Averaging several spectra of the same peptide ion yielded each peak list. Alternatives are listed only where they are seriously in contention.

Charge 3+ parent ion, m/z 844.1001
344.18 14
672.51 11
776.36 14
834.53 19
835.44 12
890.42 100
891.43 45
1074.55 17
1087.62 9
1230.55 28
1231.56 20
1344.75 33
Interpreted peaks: y8 = 776.36, y10 +GG = 890.42, y12 +AL = 1074.55, b12 = 1230.55, b13^2 +I = 672.51, y10 isotope = 891.43, b12 isotope = 1231.56
Putative peptide: GAELAN(+0.98)SFKPDVIIALGGGSPMDAAK
P(correct): 0.60
Not ruled out: something unlisted [0.40]

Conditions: The material is from Escherichia coli. Precursors were fragmented using HCD. Low-resolution MS/MS; allow 0.5 m/z on fragment masses.